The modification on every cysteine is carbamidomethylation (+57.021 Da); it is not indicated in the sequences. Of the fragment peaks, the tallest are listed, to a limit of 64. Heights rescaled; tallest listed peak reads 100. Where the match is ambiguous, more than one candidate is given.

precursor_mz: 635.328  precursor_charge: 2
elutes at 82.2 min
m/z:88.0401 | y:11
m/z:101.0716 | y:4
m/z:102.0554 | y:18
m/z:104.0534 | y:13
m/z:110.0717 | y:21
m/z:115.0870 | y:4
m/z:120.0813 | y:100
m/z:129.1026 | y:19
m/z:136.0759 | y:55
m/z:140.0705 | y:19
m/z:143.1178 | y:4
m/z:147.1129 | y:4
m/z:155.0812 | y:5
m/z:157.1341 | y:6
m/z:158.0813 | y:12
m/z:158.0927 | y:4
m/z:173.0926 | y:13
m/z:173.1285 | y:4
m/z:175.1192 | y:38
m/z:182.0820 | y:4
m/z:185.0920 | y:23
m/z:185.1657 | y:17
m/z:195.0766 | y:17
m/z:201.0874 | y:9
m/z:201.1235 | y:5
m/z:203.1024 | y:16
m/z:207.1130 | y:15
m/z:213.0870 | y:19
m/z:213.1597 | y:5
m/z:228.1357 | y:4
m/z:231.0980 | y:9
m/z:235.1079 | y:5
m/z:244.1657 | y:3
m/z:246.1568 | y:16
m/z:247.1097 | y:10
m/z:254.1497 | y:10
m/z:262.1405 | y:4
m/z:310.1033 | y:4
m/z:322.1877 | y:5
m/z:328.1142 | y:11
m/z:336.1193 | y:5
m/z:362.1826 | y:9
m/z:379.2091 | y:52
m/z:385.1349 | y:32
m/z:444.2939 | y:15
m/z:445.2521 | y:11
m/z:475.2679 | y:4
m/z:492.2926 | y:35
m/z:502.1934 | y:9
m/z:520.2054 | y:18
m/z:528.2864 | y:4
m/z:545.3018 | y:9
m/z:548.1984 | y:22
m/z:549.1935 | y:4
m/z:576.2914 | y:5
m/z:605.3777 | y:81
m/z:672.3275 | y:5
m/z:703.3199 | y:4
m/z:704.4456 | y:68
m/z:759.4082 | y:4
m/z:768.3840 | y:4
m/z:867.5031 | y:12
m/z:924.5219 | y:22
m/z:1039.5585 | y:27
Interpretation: ETDGYVLIGFR
Conf.: 99%
Other contenders: none
Chemical formula: C58H88N14O18; Monoisotopic mass: 1268.6401 Da; Share of listed intensity explained: 64%; Bonds covered: 8 of 10; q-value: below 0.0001; Precursor neutral mass: 1268.641 Da
Fragment ions: 120.0813 is immonium F | 605.3777 is y5 | 704.4456 is y6 | 136.0759 is immonium Y | 379.2091 is y3 | 175.1192 is y1 | 492.2926 is y4 | 385.1349 is b4-H2O | 1039.5585 is y9 | 548.1984 is b5-H2O | 213.0870 is b2-H2O | 102.0554 is a1 | 185.1657 is internal VL-CO | 203.1024 is a2 | 867.5031 is y7 | 88.0401 is immonium D | 328.1142 is b3-H2O | 231.0980 is b2 | 362.1826 is y3-NH3 | 336.1193 is internal DGY | 213.1597 is internal VL | 322.1877 is y2 | 158.0927 is y1-NH3 | 475.2679 is y4-NH3

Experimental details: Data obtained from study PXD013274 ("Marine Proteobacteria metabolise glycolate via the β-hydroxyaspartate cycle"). Organism of origin: Paracoccus denitrificans PD1222. The study asks how marine Proteobacteria assimilate glyoxylate derived from glycolate, and proposes the β-hydroxyaspartate cycle. The proteome of Paracoccus denitrificans grown on glycolate was compared with growth on succinate, with four replicate cultures per carbon source. Sample details: strain: PD1222; material: cells; time: mid-exponential phase; extract: SDS lysate, tryptic peptides (SP3). The protease used was trypsin. The mass spectrometer was Q Exactive.